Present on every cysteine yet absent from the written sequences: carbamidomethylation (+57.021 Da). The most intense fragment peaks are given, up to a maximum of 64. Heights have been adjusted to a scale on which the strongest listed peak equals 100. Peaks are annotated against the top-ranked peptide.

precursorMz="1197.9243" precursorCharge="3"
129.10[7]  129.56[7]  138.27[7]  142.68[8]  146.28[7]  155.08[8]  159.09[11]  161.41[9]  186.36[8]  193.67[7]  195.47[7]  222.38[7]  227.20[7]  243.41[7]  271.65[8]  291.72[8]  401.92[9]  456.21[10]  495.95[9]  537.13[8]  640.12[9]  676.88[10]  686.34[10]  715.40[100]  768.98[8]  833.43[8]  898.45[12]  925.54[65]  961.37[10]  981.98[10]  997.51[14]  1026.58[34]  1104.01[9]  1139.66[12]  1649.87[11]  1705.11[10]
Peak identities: {"715.40": "y7", "925.54": "y9", "1026.58": "y10", "1139.66": "y11", "271.65": "b5++", "898.45": "b8", "997.51": "b9", "129.10": "y1-H2O", "456.21": "int PGATE", "159.09": "immonium W"}
Proposed peptides:
* IGNEKCPVVDTWWQTETGGFM(+15.99)ITPLPGATELK | tentative

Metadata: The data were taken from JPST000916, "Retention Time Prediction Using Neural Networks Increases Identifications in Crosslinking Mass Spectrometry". Organism: Escherichia coli. Enzyme used for proteolysis: trypsin. These spectra were measured on Q Exactive.